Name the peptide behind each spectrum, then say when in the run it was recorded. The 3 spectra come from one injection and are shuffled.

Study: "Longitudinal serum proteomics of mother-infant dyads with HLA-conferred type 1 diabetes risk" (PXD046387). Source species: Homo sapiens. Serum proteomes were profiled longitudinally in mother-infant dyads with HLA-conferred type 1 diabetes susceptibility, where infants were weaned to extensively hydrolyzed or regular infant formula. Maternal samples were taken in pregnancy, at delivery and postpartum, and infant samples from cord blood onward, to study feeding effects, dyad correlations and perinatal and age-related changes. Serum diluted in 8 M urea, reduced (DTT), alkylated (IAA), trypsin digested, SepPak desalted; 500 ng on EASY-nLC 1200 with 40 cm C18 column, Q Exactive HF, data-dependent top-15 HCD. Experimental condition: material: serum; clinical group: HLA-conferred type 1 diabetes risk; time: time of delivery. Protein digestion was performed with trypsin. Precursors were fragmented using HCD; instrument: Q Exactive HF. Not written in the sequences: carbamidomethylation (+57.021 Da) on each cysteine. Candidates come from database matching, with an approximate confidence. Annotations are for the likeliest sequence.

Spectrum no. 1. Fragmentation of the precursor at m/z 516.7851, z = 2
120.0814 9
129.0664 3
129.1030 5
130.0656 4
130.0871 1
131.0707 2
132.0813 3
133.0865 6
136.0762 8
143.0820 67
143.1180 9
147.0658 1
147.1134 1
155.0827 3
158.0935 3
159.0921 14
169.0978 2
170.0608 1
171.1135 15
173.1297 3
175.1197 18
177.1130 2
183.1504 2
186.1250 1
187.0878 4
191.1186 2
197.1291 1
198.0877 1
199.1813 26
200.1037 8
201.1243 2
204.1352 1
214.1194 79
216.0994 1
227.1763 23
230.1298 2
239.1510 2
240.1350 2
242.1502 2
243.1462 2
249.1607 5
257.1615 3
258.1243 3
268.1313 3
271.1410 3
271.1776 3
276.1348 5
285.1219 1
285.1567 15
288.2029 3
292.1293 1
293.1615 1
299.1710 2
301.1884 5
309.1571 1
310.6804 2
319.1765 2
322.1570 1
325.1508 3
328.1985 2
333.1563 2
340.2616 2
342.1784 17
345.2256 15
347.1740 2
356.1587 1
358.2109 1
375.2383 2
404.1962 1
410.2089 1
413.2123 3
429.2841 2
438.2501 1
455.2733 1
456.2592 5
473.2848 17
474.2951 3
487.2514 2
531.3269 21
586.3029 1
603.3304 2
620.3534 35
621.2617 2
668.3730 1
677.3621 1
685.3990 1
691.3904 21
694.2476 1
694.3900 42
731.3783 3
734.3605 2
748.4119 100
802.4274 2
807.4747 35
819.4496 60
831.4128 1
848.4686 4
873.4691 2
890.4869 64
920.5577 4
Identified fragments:
- y1, 175.12
- y2, 288.20
- y3, 345.23
- y4, 473.28
- y5, 620.35
- y5^2, 310.68
- y6, 691.39
- y7, 748.41
- y8, 819.45
- y9, 890.49
- b1, 143.08
- b2, 214.12
- b3, 285.16
- b4, 342.18
- b5, 413.21
- y1-NH3, 158.09
- y2-NH3, 271.18
- y3-NH3, 328.20
- y4-H2O, 455.27
- y4-NH3, 456.26
- y5-NH3, 603.33
- y8-NH3, 802.43
- a2, 186.13
- a3, 257.16
- internal AG, 129.07
- internal GL-CO, 143.12
- internal GL, 171.11
- internal AAG, 200.10
- internal AAGA, 271.14
- internal FQ, 276.13
- internal QGL, 299.17
- internal FQG, 333.16
- internal AFQ, 347.17
- internal GAFQ, 404.20
- imm. F, 120.08
Matches:
1. [Carbamyl]-VAAGAFQGLR (confidence 90%)
Recorded at 32.9 min

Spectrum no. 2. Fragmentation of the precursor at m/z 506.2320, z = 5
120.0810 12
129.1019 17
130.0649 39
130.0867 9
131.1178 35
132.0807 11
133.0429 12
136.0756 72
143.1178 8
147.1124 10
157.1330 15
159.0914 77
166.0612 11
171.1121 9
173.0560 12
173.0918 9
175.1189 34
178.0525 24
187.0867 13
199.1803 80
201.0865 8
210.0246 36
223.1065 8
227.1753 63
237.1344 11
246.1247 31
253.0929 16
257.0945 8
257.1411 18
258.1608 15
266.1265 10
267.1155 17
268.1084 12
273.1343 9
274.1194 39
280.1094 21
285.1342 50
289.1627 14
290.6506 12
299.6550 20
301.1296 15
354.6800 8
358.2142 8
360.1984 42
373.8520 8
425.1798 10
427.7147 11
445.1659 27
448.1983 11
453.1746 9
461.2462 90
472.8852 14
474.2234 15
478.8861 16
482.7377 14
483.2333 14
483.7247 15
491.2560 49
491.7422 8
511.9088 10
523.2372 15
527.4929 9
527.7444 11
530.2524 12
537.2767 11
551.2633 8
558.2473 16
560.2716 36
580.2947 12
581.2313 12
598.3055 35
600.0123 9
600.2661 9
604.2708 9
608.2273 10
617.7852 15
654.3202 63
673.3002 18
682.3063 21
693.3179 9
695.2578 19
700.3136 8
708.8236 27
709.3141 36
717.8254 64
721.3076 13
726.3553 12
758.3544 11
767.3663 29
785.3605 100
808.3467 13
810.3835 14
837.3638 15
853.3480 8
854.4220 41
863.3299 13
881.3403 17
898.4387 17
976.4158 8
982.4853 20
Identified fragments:
- y1, 175.12
- y2, 289.16
- y3, 360.20
- y4, 461.25
- y5, 598.31
- y5^2, 299.66
- y6, 726.36
- y8, 854.42
- y8^2, 427.71
- y9, 982.49
- y9^2, 491.74
- y10^2, 560.27
- y10^3, 373.85
- y11^2, 617.79
- y12^2, 682.31
- y13^2, 717.83
- y13^3, 478.89
- y14^2, 767.37
- y14^3, 511.91
- b2, 274.12
- b4, 558.25
- b5, 721.31
- b6, 808.35
- b13^2, 837.36
- y5-H2O, 580.29
- y5-H2O^2, 290.65
- y6-H2O^2, 354.68
- y9-H2O^2, 482.74
- y9-NH3^2, 483.23
- y10-H2O^2, 551.26
- y12-H2O^2, 673.30
- y13-H2O^2, 708.82
- y13-NH3^2, 709.31
- y14-H2O^2, 758.35
- b7-H2O, 976.42
- a2, 246.12
- a4, 530.25
- a5, 693.32
- internal VA-CO, 143.12
- internal VA, 171.11
- internal TA, 173.09
- internal AE, 201.09
- internal DH, 253.09
- internal FH-CO, 257.14
- internal HQ, 266.13
- internal HY-CO, 273.13
- internal FH, 285.13
- internal HY, 301.13
- internal CFH, 445.17
- internal FHY, 448.20
- internal AEDH, 453.17
- internal CFHY, 608.23
- imm. F, 120.08
- imm. C(cam), 133.04
- imm. Y, 136.08
- imm. W, 159.09
Matches:
1. LCFHYSWVAEDHQGAQHTANR (confidence 99%)
Recorded at 22.1 min

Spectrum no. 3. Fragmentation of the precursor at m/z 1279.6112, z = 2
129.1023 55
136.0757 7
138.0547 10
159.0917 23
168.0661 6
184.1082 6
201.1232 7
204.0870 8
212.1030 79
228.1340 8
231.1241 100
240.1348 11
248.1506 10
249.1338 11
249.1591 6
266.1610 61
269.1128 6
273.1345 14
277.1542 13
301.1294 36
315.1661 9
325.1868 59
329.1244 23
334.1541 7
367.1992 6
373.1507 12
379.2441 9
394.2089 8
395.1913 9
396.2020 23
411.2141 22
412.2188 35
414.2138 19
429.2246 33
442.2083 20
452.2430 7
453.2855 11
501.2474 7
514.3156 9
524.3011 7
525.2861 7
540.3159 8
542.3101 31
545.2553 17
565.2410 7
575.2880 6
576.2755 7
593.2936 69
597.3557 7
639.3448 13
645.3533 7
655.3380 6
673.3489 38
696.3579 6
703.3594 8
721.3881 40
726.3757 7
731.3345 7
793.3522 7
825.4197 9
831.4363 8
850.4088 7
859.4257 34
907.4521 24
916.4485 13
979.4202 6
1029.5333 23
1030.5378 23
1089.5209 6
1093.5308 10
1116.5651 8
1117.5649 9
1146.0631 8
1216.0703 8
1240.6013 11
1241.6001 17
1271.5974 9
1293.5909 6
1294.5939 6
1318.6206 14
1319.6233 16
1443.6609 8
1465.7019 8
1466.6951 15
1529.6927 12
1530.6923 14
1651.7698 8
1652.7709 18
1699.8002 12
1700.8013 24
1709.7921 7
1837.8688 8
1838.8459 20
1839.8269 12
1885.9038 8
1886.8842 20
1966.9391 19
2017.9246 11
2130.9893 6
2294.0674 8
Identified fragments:
- y2, 269.11
- y5, 593.29
- y6, 721.39
- y8, 907.45
- y9, 1093.53
- y10, 1240.60
- y13, 1529.69
- y15, 1699.80
- y15^2, 850.41
- b2, 266.16
- b3, 429.22
- b4, 542.31
- b5, 673.35
- b6, 859.43
- b7, 916.45
- b8, 1029.53
- b9, 1116.57
- b11, 1318.62
- b12, 1465.70
- b13, 1651.77
- y5-H2O, 575.29
- b2-H2O, 248.15
- b2-NH3, 249.13
- b3-H2O, 411.21
- b4-H2O, 524.30
- b4-NH3, 525.29
- b5-H2O, 655.34
- a4, 514.32
- a5, 645.35
- a6, 831.44
- internal GEK, 315.17
- internal PNL, 325.19
- internal WGE, 373.15
- internal GEKP, 412.22
- internal HYL, 414.21
- internal KPNL, 453.29
- internal WGEK, 501.25
- internal HYLM, 545.26
- imm. Y, 136.08
- imm. W, 159.09
- b8+i, 1030.54
- b9+i, 1117.56
- y10+i, 1241.60
- b11+i, 1319.62
- y13+i, 1530.69
- y15+i, 1700.80
Matches:
1. KHYLMWGLSSDFWGEKPNLSY (confidence 99%)
Recorded at 34.7 min